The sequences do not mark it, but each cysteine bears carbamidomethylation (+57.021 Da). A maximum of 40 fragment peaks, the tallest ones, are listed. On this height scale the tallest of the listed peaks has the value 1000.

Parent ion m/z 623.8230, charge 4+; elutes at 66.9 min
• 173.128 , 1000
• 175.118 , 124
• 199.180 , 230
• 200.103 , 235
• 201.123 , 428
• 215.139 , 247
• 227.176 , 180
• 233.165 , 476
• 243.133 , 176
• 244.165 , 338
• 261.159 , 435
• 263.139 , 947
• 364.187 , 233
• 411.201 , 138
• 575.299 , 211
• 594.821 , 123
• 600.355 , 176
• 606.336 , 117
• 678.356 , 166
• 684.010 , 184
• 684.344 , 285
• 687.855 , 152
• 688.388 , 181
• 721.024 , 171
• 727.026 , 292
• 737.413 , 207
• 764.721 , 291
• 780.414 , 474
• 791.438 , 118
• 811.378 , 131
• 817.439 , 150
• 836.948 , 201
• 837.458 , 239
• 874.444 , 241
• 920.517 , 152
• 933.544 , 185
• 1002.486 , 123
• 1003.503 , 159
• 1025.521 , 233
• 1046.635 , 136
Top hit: SLLEDDFLGKGEGPDKLENFLR (90%)
Monoisotopic mass: 2491.2595 Da
Precursor error: +1.4 ppm
Intensity explained: 40%
From protein: Reticulon-like protein (PSYICH_LOCUS14001, A0A9P0GMG5)
Location: 85-106
Protein's organism: Psylliodes chrysocephalus
Measured neutral mass: 2491.263 Da
Stretches of unproven order: S1-L2, D5-F7, G9-K10, G11-E12, G13-K16, E18-L21
Fragment ions: y1 +R 175.118 | y5 678.356 | y6 +L 791.438 | y10++ 594.821 | y12++ +GE 687.855 | y14++ +GK 780.414 | y15++ +L 836.948 | y18++ +DDF 1025.521 | y18+++ 684.010 | y19+++ +E 727.026 | y20+++ +L 764.721 | b2 +SL 201.123 | a2 173.128 | y18+++ M+1 684.344

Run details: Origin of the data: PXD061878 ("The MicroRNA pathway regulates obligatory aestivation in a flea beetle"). Sample species: Psylliodes chrysocephalus. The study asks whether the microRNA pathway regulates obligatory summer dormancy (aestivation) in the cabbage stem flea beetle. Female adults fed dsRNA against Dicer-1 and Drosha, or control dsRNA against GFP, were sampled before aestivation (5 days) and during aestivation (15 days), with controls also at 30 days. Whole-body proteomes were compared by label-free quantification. Sample details: material: whole body, adult females (pool of 4). The protein sample was treated with trypsin for digestion. Recorded with HCD fragmentation (instrument: Q Exactive).